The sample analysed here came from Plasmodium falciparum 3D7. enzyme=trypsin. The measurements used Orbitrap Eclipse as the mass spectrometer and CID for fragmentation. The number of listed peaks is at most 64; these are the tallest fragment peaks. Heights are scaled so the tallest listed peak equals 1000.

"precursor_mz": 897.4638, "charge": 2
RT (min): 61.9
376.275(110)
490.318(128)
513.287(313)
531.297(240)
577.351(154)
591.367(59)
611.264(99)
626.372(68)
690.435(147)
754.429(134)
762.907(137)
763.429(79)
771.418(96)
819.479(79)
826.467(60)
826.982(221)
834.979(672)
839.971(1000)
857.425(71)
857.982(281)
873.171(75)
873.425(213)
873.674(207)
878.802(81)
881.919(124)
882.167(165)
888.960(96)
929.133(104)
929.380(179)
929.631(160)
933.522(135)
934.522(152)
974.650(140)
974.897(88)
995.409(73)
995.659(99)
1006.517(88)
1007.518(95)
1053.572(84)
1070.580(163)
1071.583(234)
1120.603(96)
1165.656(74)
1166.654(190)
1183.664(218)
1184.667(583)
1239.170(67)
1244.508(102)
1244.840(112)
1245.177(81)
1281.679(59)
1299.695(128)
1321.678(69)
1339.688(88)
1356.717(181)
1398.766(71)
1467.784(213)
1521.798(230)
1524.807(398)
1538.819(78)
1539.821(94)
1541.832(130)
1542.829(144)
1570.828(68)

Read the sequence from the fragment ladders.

Precursor at m/z 897.4638 and 2+, hence neutral mass 1792.913 Da.

y ions, from the C-terminus, starting at water plus a proton (19.018):
y1 376.275: +357.257 = K(+229.16)
y2 490.318: +114.043 = N
y3 577.351: +87.033 = S
y4 690.435: +113.084 = L/I
y5 819.479: +129.044 = E
y6 933.522: +114.043 = N
y7 1070.580: +137.058 = H
y8 1183.664: +113.084 = L/I
From the last y ion to the intact peptide (MH+): 610.26 = a gap that this step does not resolve

These steps get as far as <610.26>LHNELSNK[TMT6plex], leaving the gaps open. L is written for L/I.

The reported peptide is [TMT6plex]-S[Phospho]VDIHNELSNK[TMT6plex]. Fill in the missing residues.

Gap 610.26 -> [TMT6plex]-S[Phospho]VD (610.257)
Total: 1792.913 Da calculated, 1792.913 Da from the precursor.

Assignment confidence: 99%
What each peak is: 513.29: b3-H3PO4, 1183.66: y8, 1070.58: y7, 577.35: y3, 934.52: y6 13C, 690.44: y4, 933.52: y6, 490.32: y2, 376.28: y1, 611.26: b3, 1007.52: b7-H3PO4 13C, 1006.52: b7-H3PO4, 819.48: y5, 763.43: b5-H3PO4, 1165.66: y8-H2O, 626.37: b4-H3PO4